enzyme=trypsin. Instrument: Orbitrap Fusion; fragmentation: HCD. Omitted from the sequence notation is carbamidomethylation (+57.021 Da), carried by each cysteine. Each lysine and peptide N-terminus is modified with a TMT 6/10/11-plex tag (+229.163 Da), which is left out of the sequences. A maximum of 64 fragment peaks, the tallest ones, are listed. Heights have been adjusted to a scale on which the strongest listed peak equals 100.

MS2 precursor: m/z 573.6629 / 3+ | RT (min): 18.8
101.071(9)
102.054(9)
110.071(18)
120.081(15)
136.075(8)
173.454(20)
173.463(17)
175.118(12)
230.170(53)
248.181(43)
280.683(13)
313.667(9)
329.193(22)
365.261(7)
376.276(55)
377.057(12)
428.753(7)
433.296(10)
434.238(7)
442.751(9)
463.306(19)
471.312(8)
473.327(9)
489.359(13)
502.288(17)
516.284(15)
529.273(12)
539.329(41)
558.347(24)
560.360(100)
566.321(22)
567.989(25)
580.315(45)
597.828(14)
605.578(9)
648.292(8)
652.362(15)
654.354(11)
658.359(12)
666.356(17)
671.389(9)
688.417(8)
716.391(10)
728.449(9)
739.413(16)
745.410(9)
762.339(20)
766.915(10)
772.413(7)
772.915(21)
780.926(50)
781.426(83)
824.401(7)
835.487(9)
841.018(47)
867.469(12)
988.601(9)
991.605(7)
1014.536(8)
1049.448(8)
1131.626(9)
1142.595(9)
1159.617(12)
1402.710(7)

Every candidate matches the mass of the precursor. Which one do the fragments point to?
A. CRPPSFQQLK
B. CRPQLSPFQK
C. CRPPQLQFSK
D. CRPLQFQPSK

Answer: D (CRPLQFQPSK).

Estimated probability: 99%
Interpreted peaks: 560.360 = y3+, 376.276 = y1+, 230.170 = tag ion, 580.315 = b7++, 567.989 = prec-NH3+++, 463.306 = y2+, 739.413 = b4-NH3+, 516.284 = b6++, 120.081 = immonium F, 280.683 = y3++, 867.469 = b5-NH3+, 529.273 = b2-NH3+, 1159.617 = b7+, 1131.626 = a7+, 313.667 = b3-NH3++, 442.751 = b5++, 671.389 = y4-NH3+, 101.071 = immonium Q, 835.487 = y5+, 1142.595 = b7-NH3+, 1014.536 = b6-NH3+, 688.417 = y4+, 434.238 = b5-NH3++